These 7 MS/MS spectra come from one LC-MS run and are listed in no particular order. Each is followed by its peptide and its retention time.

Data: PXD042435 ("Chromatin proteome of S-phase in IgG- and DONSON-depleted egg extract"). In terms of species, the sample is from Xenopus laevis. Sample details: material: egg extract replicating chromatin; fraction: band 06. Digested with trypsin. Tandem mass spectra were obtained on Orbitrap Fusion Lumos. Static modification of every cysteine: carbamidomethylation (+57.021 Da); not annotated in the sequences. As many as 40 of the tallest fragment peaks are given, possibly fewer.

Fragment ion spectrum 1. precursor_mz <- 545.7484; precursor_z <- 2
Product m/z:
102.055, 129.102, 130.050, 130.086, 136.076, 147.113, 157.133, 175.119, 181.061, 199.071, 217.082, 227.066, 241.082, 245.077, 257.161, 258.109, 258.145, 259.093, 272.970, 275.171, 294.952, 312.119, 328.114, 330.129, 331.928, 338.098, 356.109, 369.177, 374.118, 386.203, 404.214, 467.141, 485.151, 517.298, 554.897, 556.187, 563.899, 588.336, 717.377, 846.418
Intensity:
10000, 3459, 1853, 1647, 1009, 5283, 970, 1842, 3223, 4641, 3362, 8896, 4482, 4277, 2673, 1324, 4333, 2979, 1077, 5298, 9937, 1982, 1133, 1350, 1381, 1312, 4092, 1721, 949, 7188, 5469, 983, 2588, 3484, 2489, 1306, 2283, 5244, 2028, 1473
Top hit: EDEEAIEQK
P(correct): 99%
Marked peaks:
m/z 147.113: y1
m/z 275.171: y2
m/z 404.214: y3
m/z 517.298: y4
m/z 588.336: y5
m/z 717.377: y6
m/z 846.418: y7
m/z 245.077: b2
m/z 374.118: b3
m/z 129.102: y1-18
m/z 130.086: y1-17
m/z 257.161: y2-18
m/z 258.145: y2-17
m/z 386.203: y3-18
m/z 227.066: b2-18
m/z 356.109: b3-18
m/z 485.151: b4-18
m/z 556.187: b5-18
m/z 102.055: a1
m/z 217.082: a2
m/z 241.082: int. EE-18
m/z 258.109: int. EQ
m/z 259.093: int. EE
m/z 312.119: int. EEA-18
m/z 330.129: int. EEA
RT: 13.0 min

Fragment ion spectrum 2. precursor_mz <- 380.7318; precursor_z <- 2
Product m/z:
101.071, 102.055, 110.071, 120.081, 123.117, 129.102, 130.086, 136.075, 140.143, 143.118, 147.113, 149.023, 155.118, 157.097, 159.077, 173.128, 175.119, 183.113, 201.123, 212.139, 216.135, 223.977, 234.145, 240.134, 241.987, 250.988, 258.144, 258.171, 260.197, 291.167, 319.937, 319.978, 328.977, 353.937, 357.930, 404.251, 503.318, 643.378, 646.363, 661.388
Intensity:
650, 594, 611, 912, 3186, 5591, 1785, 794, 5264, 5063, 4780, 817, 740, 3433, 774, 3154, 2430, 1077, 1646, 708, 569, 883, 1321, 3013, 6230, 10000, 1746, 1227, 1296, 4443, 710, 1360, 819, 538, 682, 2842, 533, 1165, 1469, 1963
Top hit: VGTVIGSK
P(correct): 99%
Marked peaks:
m/z 147.113: y1
m/z 234.145: y2
m/z 291.167: y3
m/z 404.251: y4
m/z 503.318: y5
m/z 661.388: y7
m/z 157.097: b2
m/z 258.144: b3
m/z 130.086: y1-17
m/z 216.135: y2-18
m/z 643.378: y7-18
m/z 240.134: b3-18
m/z 129.102: a2
RT: 14.1 min

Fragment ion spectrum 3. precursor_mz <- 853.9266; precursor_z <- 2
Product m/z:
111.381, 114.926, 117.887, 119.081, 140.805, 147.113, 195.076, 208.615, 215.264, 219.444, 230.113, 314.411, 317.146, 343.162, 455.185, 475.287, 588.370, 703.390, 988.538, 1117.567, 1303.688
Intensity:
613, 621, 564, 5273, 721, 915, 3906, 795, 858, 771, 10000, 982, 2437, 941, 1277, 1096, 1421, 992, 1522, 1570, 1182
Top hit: TQSSSVEGEVDLNTLK
P(correct): 99%
Marked peaks:
m/z 147.113: y1
m/z 475.287: y4
m/z 588.370: y5
m/z 703.390: y6
m/z 988.538: y9
m/z 1117.567: y10
m/z 1303.688: y12
m/z 230.113: b2
m/z 317.146: b3
m/z 343.162: int. DLN
RT: 21.1 min

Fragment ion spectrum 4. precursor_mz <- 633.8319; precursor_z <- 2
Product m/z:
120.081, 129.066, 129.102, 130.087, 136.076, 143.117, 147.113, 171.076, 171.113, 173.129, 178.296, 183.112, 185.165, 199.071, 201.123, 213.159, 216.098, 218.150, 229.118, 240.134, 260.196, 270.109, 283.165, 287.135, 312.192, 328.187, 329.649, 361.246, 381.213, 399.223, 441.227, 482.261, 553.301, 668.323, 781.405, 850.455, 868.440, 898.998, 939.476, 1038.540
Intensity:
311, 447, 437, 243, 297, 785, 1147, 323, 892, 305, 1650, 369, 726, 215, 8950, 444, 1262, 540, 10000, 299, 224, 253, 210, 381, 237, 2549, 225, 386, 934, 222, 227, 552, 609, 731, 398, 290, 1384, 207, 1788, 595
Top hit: DLVASIDATYAK
P(correct): 99%
Marked peaks:
m/z 147.113: y1
m/z 218.150: y2
m/z 381.213: y3
m/z 482.261: y4
m/z 553.301: y5
m/z 668.323: y6
m/z 781.405: y7
m/z 868.440: y8
m/z 939.476: y9
m/z 1038.540: y10
m/z 229.118: b2
m/z 328.187: b3
m/z 399.223: b4
m/z 129.102: y1-18
m/z 130.087: y1-17
m/z 201.123: a2
m/z 143.117: int. VA-28
m/z 171.113: int. VA
m/z 185.165: int. LV-28
m/z 213.159: int. LV
m/z 136.076: imm. Y
RT: 22.8 min

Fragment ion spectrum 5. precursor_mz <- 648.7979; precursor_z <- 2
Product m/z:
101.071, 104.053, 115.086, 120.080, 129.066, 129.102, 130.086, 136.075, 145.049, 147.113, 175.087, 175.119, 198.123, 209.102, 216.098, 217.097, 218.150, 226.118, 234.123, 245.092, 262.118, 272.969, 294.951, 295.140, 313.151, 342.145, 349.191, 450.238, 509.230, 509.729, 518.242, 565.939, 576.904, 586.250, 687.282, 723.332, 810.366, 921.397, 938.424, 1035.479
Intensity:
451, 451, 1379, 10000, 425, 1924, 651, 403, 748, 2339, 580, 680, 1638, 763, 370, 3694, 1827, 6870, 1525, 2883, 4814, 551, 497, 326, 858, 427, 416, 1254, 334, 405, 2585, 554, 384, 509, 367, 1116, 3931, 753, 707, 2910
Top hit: FNPQSGTDTMAK
P(correct): 99%
Marked peaks:
m/z 147.113: y1
m/z 218.150: y2
m/z 349.191: y3
m/z 450.238: y4
m/z 723.332: y7
m/z 810.366: y8
m/z 938.424: y9
m/z 1035.479: y10
m/z 518.242: y10^2
m/z 262.118: b2
m/z 129.102: y1-18
m/z 130.086: y1-17
m/z 921.397: y9-17
m/z 509.729: y10-17^2
m/z 245.092: b2-17
m/z 342.145: b3-17
m/z 234.123: a2
m/z 198.123: int. PQ-28
m/z 216.098: int. QS
m/z 226.118: int. PQ
m/z 295.140: int. PQS-18
m/z 313.151: int. PQS
m/z 586.250: int. PQSGTD
m/z 101.071: imm. Q
m/z 104.053: imm. M
m/z 120.080: imm. F
RT: 15.2 min

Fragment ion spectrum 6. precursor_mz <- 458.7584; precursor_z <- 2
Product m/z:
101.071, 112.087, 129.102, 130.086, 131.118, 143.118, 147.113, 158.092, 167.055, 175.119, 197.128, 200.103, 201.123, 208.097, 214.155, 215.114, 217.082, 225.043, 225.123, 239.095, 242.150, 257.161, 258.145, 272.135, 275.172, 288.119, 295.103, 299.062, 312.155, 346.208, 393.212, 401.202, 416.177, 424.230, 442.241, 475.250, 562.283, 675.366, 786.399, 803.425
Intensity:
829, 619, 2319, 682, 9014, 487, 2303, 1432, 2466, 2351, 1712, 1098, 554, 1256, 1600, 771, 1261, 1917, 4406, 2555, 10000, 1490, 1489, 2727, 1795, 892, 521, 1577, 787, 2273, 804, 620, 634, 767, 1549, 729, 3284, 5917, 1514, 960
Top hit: IQISEAQK
P(correct): 99%
Marked peaks:
m/z 147.113: y1
m/z 275.172: y2
m/z 346.208: y3
m/z 475.250: y4
m/z 562.283: y5
m/z 675.366: y6
m/z 803.425: y7
m/z 242.150: b2
m/z 129.102: y1-18
m/z 130.086: y1-17
m/z 257.161: y2-18
m/z 258.145: y2-17
m/z 786.399: y7-17
m/z 393.212: y7-18^2
m/z 225.123: b2-17
m/z 214.155: a2
m/z 200.103: int. AQ
m/z 201.123: int. IS
m/z 217.082: int. SE
m/z 288.119: int. SEA
m/z 401.202: int. ISEA
m/z 416.177: int. SEAQ
m/z 101.071: imm. Q
RT: 14.4 min

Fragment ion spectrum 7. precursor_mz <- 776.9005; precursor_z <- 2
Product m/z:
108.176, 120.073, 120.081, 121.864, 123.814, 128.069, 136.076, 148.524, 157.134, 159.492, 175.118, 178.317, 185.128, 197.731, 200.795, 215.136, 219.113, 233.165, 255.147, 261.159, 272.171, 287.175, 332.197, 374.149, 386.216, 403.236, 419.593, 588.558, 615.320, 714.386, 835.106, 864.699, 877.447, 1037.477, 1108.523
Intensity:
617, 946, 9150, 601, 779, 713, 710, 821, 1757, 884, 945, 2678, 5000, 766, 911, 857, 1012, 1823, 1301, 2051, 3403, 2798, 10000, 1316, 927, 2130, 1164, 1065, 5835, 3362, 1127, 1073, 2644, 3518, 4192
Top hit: LAFLACYVGATNPR
P(correct): 99%
Marked peaks:
m/z 175.118: y1
m/z 272.171: y2
m/z 386.216: y3
m/z 615.320: y6
m/z 714.386: y7
m/z 877.447: y8
m/z 1037.477: y9
m/z 1108.523: y10
m/z 185.128: b2
m/z 332.197: b3
m/z 255.147: y2-17
m/z 157.134: a2
m/z 219.113: int. AF
m/z 233.165: int. FL-28
m/z 261.159: int. FL
m/z 403.236: int. AFLA
m/z 120.081: imm. F
m/z 136.076: imm. Y
RT: 23.8 min